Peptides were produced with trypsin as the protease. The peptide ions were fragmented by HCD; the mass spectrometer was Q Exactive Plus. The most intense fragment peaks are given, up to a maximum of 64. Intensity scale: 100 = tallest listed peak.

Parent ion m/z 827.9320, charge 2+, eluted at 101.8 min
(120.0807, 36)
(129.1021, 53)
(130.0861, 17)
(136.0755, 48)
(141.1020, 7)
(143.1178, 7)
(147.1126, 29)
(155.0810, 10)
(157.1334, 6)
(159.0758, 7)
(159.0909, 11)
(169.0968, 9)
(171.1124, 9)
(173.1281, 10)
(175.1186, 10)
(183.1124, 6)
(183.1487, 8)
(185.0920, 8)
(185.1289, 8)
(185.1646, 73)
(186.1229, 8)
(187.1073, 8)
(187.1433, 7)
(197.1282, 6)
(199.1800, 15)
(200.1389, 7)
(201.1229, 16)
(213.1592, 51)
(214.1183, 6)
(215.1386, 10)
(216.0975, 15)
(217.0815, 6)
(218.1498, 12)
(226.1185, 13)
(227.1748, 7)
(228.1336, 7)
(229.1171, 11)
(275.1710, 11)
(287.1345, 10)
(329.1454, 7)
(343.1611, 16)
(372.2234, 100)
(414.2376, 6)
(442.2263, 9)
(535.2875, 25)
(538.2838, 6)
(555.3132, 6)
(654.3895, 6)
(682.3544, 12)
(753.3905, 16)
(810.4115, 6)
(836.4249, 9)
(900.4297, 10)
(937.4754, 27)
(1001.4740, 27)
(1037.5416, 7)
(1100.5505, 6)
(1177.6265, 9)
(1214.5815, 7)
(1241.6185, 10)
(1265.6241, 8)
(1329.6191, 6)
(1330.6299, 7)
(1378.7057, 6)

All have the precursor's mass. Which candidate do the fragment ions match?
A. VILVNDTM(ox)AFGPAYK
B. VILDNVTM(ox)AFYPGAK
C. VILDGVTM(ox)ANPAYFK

Answer: B
Count the b and y ions that match: 9 for A, 14 for B and 5 for C.

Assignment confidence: confident, 99%
Peak identities: [(120.0807, "Imm-F"), (129.1021, "y1-H2O"), (130.0861, "y1-NH3"), (136.0755, "Imm-Y"), (147.1126, "y1"), (155.0810, "internal PG"), (185.1646, "a2"), (186.1229, "internal NV-CO"), (199.1800, "internal IL-CO"), (200.1389, "y2-H2O"), (201.1229, "y2-NH3"), (213.1592, "b2"), (214.1183, "internal NV"), (218.1498, "y2"), (226.1185, "internal PGA"), (227.1748, "internal IL"), (229.1171, "internal LD"), (275.1710, "y3"), (329.1454, "internal DNV"), (343.1611, "internal LDN"), (372.2234, "y4"), (442.2263, "internal LDNV"), (535.2875, "y5"), (538.2838, "b5-NH3"), (555.3132, "b5"), (682.3544, "y6"), (753.3905, "y7"), (836.4249, "y8-CH4SO"), (900.4297, "y8"), (937.4754, "y9-CH4SO"), (1001.4740, "y9"), (1100.5505, "y10"), (1214.5815, "y11"), (1265.6241, "b11-H2O"), (1329.6191, "y12"), (1330.6299, "y12 M+1"), (1378.7057, "y13-CH4SO")]